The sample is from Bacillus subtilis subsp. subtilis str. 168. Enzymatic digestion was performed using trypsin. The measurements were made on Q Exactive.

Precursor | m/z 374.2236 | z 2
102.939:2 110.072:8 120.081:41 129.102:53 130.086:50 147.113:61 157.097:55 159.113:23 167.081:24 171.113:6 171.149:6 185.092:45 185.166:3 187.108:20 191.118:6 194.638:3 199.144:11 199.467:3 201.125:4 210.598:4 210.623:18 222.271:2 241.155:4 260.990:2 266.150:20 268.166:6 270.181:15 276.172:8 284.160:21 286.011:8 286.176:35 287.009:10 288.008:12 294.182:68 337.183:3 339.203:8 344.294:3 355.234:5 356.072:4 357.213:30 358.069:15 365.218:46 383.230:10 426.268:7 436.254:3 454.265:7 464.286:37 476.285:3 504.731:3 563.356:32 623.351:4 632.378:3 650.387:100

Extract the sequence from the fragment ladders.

A precursor at m/z 374.2236 with charge 2+ means a neutral mass of 746.433 Da.

y ions: C-terminus first, starting mass water plus a proton (19.018):
y1 147.113: +128.095 = K
y2 294.182: +147.069 = F
y3 365.218: +71.036 = A
y4 464.286: +99.068 = V
y5 563.356: +99.070 = V
y6 650.387: +87.031 = S
The whole peptide (MH+) lies 97.05 above the last y ion, matching P

Here is the b series, read from the N-terminus and starting from a proton (1.007):
b2 185.092: +184.085 = possibly P + S (order not shown)
b3 284.160: +99.068 = V
b4 383.230: +99.070 = V
b5 454.265: +71.035 = A
MH+ minus water minus the last b ion: 275.16 = possibly F + K (order not shown)

PSVVAFK matches; calculated mass 746.433 Da.

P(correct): 0.99
Assignments: 147.113 is y1, 294.182 is y2, 365.218 is y3, 464.286 is y4, 563.356 is y5, 650.387 is y6, 185.092 is b2, 284.160 is b3, 383.230 is b4, 454.265 is b5, 129.102 is y1-H2O, 130.086 is y1-NH3, 276.172 is y2-H2O, 632.378 is y6-H2O, 167.081 is b2-H2O, 266.150 is b3-H2O, 436.254 is b5-H2O, 157.097 is a2, 355.234 is a4, 426.268 is a5, 159.113 is internal-SV-CO, 171.113 is internal-VA, 171.149 is internal-VV-CO, 187.108 is internal-SV, 199.144 is internal-VV, 268.166 is internal-SVV-H2O, 270.181 is internal-VVA, 286.176 is internal-SVV, 357.213 is internal-SVVA, 120.081 is F immonium